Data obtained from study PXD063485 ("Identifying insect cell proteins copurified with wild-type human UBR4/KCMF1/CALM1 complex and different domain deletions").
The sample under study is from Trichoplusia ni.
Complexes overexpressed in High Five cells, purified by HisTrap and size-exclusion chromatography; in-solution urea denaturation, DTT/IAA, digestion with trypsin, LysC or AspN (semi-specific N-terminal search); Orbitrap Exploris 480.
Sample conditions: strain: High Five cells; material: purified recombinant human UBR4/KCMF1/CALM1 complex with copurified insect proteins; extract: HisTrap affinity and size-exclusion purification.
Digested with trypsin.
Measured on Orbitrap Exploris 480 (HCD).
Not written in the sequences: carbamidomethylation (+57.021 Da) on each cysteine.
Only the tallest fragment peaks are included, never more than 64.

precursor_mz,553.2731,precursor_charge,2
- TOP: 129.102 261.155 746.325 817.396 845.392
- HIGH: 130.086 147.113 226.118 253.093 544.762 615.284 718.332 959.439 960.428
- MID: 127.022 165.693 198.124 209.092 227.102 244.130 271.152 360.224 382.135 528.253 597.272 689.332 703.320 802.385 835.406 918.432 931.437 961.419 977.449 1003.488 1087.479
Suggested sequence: [+43.0058]-ARQESMVNK, probable
Modifications: carbamylation on the N-terminus | Formula: C43H76N16O16S | Intensity explained: 76% | Source protein: E3 SUMO-protein ligase RanBP2-like (LOC113492734, A0A7E5VD10) | Position in protein: 1376-1384 | Organism: Trichoplusia ni | Measured neutral mass: 1104.532 Da
Fragment ions: 129.102 (y1-H2O); 130.086 (y1-NH3); 147.113 (y1); 244.130 (y2-NH3); 261.155 (y2); 271.152 (b2); 360.224 (y3); 528.253 (b4); 544.762 (parent-NH3++); 597.272 (b5-H2O); 615.284 (b5); 689.332 (y6-H2O); 718.332 (a6); 746.325 (b6); 817.396 (y7-H2O); 835.406 (y7); 845.392 (b7); 931.437 (a8); 959.439 (b8)